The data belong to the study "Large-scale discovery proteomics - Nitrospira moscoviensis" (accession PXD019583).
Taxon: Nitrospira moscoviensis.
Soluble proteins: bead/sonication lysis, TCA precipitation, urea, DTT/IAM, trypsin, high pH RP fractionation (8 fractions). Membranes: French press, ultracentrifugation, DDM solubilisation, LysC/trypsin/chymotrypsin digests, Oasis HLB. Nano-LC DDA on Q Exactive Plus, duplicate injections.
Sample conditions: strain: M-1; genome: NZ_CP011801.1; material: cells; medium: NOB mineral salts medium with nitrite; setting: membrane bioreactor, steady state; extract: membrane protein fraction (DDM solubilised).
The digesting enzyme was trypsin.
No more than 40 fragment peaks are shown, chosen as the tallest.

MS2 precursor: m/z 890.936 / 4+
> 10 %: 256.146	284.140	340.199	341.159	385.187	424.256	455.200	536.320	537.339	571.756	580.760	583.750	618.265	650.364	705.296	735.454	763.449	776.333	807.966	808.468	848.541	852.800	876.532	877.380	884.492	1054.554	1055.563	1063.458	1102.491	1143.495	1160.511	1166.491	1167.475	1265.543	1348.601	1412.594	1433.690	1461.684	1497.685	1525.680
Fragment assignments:
341.16: y3
455.20: y4
618.27: y5
705.30: y6
776.33: y7
877.38: y8
1063.46: y9
1160.51: y10
580.76: y10²⁺
1166.49: b10
583.75: b10²⁺
1412.59: b12
1525.68: b13
1143.50: y10-NH3
571.76: y10-H2O²⁺
1102.49: b10-CH4SO
1348.60: b12-CH4SO
1461.68: b13-CH4SO
1497.69: a13
256.15: internal-PW-CO
284.14: internal-PW
340.20: internal-PGGK
385.19: internal-PWT
424.26: internal-PVGGL
536.32: internal-PGGKPV
537.34: internal-PVGGLI
Top candidate: GADNVRM(ox)QYDVM(ox)IPGGKPVGGLIPWTASYNQGH (confidence 90%)
Modifications: oxidation on M7 and oxidation on M12; Theoretical neutral mass: 3559.6977 Da; Share of listed intensity explained: 64%; Bonds covered: 11 of 32; Protein's organism: Nitrospira moscoviensis; Order taken from the database: G1-D10, V11-M12, P14-I23, Q31-H33